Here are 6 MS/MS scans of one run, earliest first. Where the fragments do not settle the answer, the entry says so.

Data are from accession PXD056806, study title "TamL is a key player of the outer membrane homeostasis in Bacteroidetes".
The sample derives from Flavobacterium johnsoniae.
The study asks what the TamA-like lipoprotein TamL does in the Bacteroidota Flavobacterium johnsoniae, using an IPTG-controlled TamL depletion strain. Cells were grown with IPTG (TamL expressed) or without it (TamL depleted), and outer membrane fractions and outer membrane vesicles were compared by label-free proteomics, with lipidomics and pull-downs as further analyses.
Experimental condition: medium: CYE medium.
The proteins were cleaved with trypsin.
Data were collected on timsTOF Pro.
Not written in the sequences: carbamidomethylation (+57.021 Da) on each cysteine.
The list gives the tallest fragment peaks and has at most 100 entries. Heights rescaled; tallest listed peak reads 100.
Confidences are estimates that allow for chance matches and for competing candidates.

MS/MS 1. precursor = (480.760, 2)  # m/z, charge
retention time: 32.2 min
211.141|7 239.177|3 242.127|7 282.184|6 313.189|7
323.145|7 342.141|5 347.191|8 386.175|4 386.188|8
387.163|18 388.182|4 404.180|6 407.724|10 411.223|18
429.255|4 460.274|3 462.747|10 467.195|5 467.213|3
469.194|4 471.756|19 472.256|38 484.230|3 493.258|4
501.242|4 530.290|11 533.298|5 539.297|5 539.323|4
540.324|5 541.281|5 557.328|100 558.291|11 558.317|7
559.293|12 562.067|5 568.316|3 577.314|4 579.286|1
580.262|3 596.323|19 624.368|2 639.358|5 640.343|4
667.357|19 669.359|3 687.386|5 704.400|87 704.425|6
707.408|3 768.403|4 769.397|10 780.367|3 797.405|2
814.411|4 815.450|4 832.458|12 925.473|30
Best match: QQFPLAEK [confident, 99%]
Cleavages seen: 6 of 7; Measured neutral mass: 959.505 Da; Residues whose order the peaks leave open: A6-E7
Peak identities: 557.328 -> y5, 704.400 -> y6, 472.256 -> precursor-NH3 2+, 596.323 -> b5-H2O, 471.756 -> precursor-H2O 2+, 667.357 -> b6-H2O, 411.223 -> internal-PLAE, 387.163 -> b3-NH3, 832.458 -> y7, 407.724 -> y7-H2O 2+, 347.191 -> y3, 386.188 -> b3-H2O, 501.242 -> b4, 539.323 -> y5-H2O, 814.411 -> b7, 460.274 -> y4

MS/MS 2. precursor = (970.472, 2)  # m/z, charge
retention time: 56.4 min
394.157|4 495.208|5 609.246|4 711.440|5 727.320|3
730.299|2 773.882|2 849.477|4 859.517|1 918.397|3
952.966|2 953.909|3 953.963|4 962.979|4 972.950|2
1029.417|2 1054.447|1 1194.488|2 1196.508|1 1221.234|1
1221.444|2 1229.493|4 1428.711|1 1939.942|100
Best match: TYETPGFDNGFPPKEIK [possible, 60%]; or none of these [possible, 40%]
Measured neutral mass: 1938.929 Da
Peak identities: 1939.942 -> precursor, 495.208 -> b4, 711.440 -> y6, 394.157 -> b3, 1229.493 -> b11, 1428.711 -> y13-NH3

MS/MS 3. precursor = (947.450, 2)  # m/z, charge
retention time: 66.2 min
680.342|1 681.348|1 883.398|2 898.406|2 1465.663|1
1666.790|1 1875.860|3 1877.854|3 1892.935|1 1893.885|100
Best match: DLSLNHSMISLGSCTMK [probable, 90%]
Cleavages seen: 4 of 16; Measured neutral mass: 1892.885 Da; Residues whose order the peaks leave open: D1-L4, N5-H6, S7-M8, S10-K17
Peak identities: 1893.885 -> precursor, 883.398 -> y8, 898.406 -> b8, 1465.663 -> y13, 680.342 -> b6

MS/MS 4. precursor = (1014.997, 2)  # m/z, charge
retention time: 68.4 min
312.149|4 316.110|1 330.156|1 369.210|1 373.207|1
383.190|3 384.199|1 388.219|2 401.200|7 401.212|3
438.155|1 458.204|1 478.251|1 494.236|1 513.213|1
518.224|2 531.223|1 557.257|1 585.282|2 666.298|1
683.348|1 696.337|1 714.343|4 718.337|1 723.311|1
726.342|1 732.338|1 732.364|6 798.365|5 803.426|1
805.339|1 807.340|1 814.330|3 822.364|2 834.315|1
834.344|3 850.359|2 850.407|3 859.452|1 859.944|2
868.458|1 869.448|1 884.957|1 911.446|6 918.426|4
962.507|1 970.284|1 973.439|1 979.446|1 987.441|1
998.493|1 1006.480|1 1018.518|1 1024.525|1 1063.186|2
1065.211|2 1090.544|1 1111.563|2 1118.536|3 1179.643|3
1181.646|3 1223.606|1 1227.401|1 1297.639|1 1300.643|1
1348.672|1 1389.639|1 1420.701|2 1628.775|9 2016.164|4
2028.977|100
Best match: LSEAPSFGESIINYDATSK [probable, 90%]
Cleavages seen: 8 of 18; Measured neutral mass: 2027.979 Da; Residues whose order the peaks leave open: L1-E3, P5-S6, G8-E9, N13-K19
Peak identities: 2028.977 -> precursor, 1628.775 -> y15, 401.200 -> b4, 732.364 -> b7, 911.446 -> y8, 798.365 -> y7, 918.426 -> b9, 714.343 -> b7-H2O, 383.190 -> b4-H2O, 850.407 -> y16 2+, 1118.536 -> b11, 518.224 -> internal-PSFGE, 1111.563 -> y10, 585.282 -> b6, 388.219 -> y4-H2O, 1297.639 -> y12, 666.298 -> y6-H2O, 1024.525 -> y9, 373.207 -> a4, 1006.480 -> precursor-NH3 2+, 1090.544 -> a11, 987.441 -> b10-H2O

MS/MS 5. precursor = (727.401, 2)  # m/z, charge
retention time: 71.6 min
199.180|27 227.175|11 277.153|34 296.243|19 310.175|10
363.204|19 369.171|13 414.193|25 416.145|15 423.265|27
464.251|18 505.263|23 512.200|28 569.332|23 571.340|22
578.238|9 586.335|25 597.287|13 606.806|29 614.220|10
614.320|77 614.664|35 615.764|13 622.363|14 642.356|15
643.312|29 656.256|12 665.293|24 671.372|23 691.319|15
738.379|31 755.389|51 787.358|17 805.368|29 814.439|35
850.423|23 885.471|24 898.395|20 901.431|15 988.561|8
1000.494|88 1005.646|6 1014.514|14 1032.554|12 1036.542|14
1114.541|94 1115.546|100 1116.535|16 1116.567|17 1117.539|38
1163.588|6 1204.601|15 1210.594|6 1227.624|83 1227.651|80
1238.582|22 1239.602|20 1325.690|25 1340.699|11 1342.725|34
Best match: ILINDADIYIYK [confident, 99%]
Cleavages seen: 10 of 11; Measured neutral mass: 1452.787 Da; Residues whose order the peaks leave open: Y11-K12
Peak identities: 1115.546 -> y9 M+1, 1114.541 -> y9, 1000.494 -> y8, 1227.624 -> y10, 614.320 -> y10 2+, 755.389 -> b7, 814.439 -> y6, 277.153 -> internal-IY, 738.379 -> b7-NH3, 199.180 -> a2, 423.265 -> y3, 586.335 -> y4, 885.471 -> y7, 505.263 -> internal-DIYI, 569.332 -> b5, 622.363 -> b6-H2O, 1014.514 -> b9-NH3, 227.175 -> b2, 1340.699 -> y11, 310.175 -> y2, 1210.594 -> y10-NH3

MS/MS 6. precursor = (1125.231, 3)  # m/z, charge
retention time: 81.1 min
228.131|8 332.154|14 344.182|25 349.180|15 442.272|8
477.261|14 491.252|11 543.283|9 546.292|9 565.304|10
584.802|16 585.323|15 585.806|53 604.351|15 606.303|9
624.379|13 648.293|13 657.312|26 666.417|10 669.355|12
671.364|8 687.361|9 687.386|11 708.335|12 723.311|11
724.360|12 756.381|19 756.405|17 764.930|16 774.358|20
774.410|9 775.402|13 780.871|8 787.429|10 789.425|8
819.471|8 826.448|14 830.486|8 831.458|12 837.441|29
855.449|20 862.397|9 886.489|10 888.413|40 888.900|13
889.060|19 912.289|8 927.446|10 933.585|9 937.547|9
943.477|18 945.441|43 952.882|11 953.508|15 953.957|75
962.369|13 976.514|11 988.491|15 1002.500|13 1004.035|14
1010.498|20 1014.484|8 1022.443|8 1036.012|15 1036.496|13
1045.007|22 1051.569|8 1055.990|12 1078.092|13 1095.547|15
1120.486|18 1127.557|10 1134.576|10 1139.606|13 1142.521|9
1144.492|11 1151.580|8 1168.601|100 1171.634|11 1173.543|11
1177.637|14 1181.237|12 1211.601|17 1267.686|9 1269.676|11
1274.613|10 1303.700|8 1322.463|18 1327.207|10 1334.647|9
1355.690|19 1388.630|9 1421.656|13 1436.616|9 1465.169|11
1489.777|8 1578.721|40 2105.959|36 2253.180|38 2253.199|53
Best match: TEIDPTGGSNFTISGTSQLLSVPYALYAGSAQK [possible, 60%]; or none of these [possible, 40%]
Measured neutral mass: 3372.671 Da
Peak identities: 1168.601 -> y11, 1578.721 -> b16, 837.441 -> y8, 657.312 -> b6, 344.182 -> b3, 584.802 -> y11 2+, 724.360 -> y7, 1267.686 -> y12, 543.283 -> y6-H2O, 1151.580 -> y11-NH3